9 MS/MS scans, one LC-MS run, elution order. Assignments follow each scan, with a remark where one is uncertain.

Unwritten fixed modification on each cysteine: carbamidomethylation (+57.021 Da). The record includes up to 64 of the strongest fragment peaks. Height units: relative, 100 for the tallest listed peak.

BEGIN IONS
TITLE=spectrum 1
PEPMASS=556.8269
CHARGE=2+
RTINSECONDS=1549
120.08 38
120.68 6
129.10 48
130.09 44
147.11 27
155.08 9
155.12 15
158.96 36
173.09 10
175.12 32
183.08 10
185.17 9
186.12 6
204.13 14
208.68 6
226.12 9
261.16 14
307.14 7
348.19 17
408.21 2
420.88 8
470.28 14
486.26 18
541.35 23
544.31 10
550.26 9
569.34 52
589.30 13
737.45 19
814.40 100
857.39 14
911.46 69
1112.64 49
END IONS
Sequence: RIEAVPVSGGK 98%
Elemental formula: C48H85N15O15; Matched intensity: 42%; Precursor neutral mass: 1111.639 Da; Residues whose order the peaks leave open: R1-A4, P6-V7
Labelled peaks: y1-H2O (129.10), y1-NH3 (130.09), y1 (147.11), y2-H2O (186.12), y2 (204.13), y3 (261.16), y4 (348.19), b4 (470.28), a5 (541.35), y6 (544.31), b5 (569.34), parent (1112.64)

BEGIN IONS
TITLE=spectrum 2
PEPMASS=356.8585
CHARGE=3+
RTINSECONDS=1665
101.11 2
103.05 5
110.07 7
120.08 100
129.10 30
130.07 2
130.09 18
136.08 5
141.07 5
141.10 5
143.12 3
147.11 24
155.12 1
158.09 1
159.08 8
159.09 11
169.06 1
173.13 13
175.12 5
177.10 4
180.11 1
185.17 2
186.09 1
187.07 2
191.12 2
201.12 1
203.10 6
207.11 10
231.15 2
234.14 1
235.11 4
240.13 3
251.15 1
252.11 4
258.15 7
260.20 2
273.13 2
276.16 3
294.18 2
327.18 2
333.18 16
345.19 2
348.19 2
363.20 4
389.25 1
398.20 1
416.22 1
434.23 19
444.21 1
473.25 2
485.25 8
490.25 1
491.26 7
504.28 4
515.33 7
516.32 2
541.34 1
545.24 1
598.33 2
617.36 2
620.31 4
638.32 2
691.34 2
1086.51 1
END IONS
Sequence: VANWIHNSK 90%
Elemental formula: C48H73N15O13; Matched intensity: 27%; Precursor neutral mass: 1067.554 Da; Residues whose order the peaks leave open: V1-W4
Labelled peaks: imm K (101.11), imm H (110.07), y1-H2O (129.10), y1-NH3 (130.09), a2 (143.12), y1 (147.11), imm W (159.09), y2 (234.14), y3 (348.19), y4 (485.25), y5 (598.33)

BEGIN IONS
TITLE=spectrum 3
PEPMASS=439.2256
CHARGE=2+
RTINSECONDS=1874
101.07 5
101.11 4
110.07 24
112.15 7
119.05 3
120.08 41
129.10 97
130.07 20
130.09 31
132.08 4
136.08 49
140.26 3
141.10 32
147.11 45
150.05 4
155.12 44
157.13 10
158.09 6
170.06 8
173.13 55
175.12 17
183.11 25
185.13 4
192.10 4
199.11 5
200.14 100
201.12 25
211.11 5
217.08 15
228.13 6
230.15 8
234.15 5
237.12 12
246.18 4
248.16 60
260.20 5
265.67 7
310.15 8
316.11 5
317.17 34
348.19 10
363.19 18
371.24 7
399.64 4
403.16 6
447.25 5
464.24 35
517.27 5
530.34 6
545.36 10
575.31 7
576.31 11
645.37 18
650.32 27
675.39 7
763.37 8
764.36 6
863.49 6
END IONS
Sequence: NIWTDTK 90%
Elemental formula: C39H60N10O13; Matched intensity: 42%; Precursor neutral mass: 876.437 Da; Residues whose order the peaks leave open: N1-I2
Labelled peaks: imm K (101.11), y1-H2O (129.10), y1-NH3 (130.09), y1 (147.11), a2 (200.14), b2-NH3 (211.11), b2 (228.13), y2-H2O (230.15), y2 (248.16), y3 (363.19), internal-WTD (403.16), y4 (464.24), y5 (650.32)

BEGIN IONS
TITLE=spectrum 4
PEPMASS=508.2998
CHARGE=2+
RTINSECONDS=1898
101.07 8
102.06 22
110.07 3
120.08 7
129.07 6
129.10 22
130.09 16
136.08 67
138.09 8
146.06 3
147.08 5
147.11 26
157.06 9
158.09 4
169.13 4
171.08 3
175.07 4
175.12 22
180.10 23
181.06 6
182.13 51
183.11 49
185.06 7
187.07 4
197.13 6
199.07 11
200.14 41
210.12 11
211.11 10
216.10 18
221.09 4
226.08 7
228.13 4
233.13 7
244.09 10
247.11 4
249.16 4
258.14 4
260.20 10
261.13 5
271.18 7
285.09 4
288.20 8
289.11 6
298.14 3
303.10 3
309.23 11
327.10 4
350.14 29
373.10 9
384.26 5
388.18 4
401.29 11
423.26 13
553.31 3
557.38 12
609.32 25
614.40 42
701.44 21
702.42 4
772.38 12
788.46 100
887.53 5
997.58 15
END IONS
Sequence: no reliable match
Precursor neutral mass: 1014.585 Da

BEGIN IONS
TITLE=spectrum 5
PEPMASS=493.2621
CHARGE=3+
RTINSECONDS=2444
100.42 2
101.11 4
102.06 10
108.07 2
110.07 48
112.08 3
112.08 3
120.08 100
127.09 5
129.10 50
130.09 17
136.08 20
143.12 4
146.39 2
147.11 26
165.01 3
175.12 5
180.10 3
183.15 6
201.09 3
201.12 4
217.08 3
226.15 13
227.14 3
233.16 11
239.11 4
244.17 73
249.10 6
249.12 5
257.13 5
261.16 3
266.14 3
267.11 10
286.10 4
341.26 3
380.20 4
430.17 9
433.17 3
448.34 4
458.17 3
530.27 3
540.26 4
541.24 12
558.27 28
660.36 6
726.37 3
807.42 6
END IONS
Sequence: KYEHLFSSELPK 90%
Elemental formula: C69H104N16O20; Matched intensity: 86%; Precursor neutral mass: 1476.764 Da; Residues whose order the peaks leave open: K1-H4, S7-L10
Labelled peaks: a1 (101.11), imm E (102.06), imm H (110.07), imm F (120.08), y1-H2O (129.10), y1-NH3 (130.09), imm Y (136.08), y1 (147.11), internal-SE (217.08), y2-H2O (226.15), y2-NH3 (227.14), internal-LF-CO (233.16), internal-EH-CO (239.11), y2 (244.17), internal-EH-H2O (249.10), internal-LF (261.16), internal-EH (267.11), internal-EHL (380.20), internal-YEH (430.17), a4 (530.27), b4-H2O (540.26), b4-NH3 (541.24), b4 (558.27), y6 (660.36), y7 (807.42)

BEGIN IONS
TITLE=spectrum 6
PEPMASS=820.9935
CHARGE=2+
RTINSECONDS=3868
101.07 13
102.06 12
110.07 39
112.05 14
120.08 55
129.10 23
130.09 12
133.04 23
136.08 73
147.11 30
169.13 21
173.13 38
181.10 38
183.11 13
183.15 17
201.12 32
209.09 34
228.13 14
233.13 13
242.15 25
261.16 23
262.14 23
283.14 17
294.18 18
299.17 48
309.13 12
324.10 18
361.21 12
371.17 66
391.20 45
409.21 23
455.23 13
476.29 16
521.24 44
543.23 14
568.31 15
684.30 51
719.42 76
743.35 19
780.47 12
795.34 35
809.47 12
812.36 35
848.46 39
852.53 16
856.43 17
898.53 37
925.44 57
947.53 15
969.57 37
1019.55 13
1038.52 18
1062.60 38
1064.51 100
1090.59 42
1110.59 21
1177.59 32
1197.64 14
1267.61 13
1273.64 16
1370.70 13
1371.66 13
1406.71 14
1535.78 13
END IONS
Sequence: ANLFLIAPATANIIAK 65%
Precursor neutral mass: 1639.972 Da
Labelled peaks: imm F (120.08), y1-H2O (129.10), y1-NH3 (130.09), y1 (147.11), y2-NH3 (201.12), b3 (299.17), y10-H2O++ (476.29), y9 (898.53), y10 (969.57)
Probably co-isolated: VQDVRPIPNAPYYVEGIFNLR/3 at m/z 820.77, with b2 (228.13), y6 (719.42), y7 (848.46), y8 (947.53), y9 (1110.59)

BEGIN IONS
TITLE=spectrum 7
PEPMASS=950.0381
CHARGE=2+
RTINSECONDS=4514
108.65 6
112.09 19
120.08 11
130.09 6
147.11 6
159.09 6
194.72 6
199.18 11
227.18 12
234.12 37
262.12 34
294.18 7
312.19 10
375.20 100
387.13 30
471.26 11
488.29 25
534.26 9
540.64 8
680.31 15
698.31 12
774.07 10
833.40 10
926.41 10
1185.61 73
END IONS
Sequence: NFLLLIPECPLTVEIK 90%
Elemental formula: C89H147N19O24S; Matched intensity: 71%; Precursor neutral mass: 1898.062 Da; Residues whose order the peaks leave open: N1-F2, P7-I15
Labelled peaks: imm F (120.08), y1-NH3 (130.09), y1 (147.11), internal-LL-CO (199.18), internal-LL (227.18), a2 (234.12), b2 (262.12), b3 (375.20), internal-PEC (387.13), b4-NH3 (471.26), internal-PECPLT (698.31), y10 (1185.61)

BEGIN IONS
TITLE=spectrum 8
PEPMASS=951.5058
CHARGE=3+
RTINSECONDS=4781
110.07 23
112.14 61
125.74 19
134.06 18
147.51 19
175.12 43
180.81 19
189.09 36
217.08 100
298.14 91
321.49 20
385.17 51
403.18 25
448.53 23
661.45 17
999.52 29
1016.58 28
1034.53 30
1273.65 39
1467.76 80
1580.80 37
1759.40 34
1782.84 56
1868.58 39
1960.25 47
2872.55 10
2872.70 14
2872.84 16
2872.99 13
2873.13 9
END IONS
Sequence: DTVSIGIVATLSDIGHSDLSINQLLDR 60%
Precursor neutral mass: 2851.496 Da
Labelled peaks: imm H (110.07), y1 (175.12), a2 (189.09), b2 (217.08), b3-H2O (298.14), b4-H2O (385.17), b4 (403.18), y19++ (1034.53), y13 (1467.76)

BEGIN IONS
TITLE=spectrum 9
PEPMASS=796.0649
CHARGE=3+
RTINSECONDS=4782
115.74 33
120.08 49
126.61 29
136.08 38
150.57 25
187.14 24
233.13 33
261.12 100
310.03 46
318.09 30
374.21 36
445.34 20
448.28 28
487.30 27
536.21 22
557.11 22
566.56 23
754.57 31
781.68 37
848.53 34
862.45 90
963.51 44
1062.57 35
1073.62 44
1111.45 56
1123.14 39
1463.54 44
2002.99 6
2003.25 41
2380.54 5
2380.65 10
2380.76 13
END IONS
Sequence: no peptide assigned
Precursor neutral mass: 2385.173 Da

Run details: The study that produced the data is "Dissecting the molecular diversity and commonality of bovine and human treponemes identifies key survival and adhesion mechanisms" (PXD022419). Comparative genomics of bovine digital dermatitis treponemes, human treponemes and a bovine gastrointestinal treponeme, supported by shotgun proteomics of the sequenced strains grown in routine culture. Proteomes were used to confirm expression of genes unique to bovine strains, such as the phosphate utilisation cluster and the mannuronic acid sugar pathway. Sample conditions: organism: Treponema pedis; material: cell pellet. The protease used was trypsin. The measurements were made on Q Exactive.